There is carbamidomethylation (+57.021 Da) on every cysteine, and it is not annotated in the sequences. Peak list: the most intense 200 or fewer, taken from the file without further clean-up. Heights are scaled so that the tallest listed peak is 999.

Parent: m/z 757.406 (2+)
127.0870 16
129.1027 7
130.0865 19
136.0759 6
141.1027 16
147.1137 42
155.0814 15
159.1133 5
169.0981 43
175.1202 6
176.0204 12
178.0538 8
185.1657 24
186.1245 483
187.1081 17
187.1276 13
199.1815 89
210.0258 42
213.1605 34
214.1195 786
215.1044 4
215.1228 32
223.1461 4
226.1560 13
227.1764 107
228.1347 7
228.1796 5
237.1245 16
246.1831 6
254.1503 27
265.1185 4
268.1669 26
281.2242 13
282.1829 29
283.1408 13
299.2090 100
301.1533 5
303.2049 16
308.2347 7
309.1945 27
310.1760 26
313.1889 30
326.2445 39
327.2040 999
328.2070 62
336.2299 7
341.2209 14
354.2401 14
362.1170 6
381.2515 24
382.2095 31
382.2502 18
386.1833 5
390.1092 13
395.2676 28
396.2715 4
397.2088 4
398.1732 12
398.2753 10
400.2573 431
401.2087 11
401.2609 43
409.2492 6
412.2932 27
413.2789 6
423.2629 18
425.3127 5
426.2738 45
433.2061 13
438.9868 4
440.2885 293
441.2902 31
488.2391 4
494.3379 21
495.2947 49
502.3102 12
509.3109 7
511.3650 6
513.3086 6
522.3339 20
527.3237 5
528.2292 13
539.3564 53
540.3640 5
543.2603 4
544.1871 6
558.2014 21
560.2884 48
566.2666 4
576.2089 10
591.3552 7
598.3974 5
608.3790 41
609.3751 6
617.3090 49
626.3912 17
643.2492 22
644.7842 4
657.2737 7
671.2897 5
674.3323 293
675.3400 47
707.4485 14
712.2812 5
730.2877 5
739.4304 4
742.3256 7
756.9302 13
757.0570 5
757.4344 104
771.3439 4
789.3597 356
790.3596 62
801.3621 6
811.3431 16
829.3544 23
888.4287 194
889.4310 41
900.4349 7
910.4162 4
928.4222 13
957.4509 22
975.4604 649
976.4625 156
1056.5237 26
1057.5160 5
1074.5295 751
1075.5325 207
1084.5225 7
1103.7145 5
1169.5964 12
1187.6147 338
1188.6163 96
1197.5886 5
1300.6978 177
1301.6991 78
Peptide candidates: {"NVLIVSVDGGCPGVK": "99%"}
Elemental formula: C65H112N18O21S
Monoisotopic mass: 1512.7970 Da
Bonds covered: 13 of 14
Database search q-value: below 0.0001
Ions assigned: {"127.0870": "int. PG-CO", "129.1027": "y1-H2O", "130.0865": "y1-NH3", "147.1137": "y1", "155.0814": "int. PG", "159.1133": "int. VS-CO", "169.0981": "int. VS-H2O", "185.1657": "int. VL-CO", "186.1245": "a2", "187.1081": "int. VS", "187.1276": "a2 iso1", "199.1815": "int. LI-CO", "213.1605": "int. VL", "214.1195": "b2", "215.1044": "int. VD", "215.1228": "b2 iso1", "227.1764": "int. LI", "228.1796": "int. LI iso1", "246.1831": "y2", "254.1503": "int. PGV", "299.2090": "a3", "303.2049": "y3", "309.1945": "b3-H2O", "310.1760": "b3-NH3", "326.2445": "int. VLI", "327.2040": "b3", "328.2070": "b3 iso1", "390.1092": "int. DGGC", "400.2573": "y4", "401.2609": "y4 iso1", "412.2932": "a4", "413.2789": "int. LIVS", "423.2629": "b4-NH3", "425.3127": "int. VLIV", "440.2885": "b4", "441.2902": "b4 iso1", "488.2391": "y10++", "511.3650": "a5", "522.3339": "b5-NH3", "539.3564": "b5", "540.3640": "b5 iso1", "543.2603": "y5-NH3", "560.2884": "y5", "598.3974": "a6", "608.3790": "b6-H2O", "617.3090": "y6", "626.3912": "b6", "674.3323": "y7", "675.3400": "y7 iso1", "707.4485": "b7-H2O", "771.3439": "y8-H2O", "789.3597": "y8", "790.3596": "y8 iso1", "888.4287": "y9", "889.4310": "y9 iso1", "957.4509": "y10-H2O", "975.4604": "y10", "976.4625": "y10 iso1", "1056.5237": "y11-H2O", "1074.5295": "y11", "1075.5325": "y11 iso1", "1169.5964": "y12-H2O", "1187.6147": "y12", "1188.6163": "y12 iso1", "1300.6978": "y13", "1301.6991": "y13 iso1"}

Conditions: The proteins had been digested by trypsin. Data acquired on Q Exactive.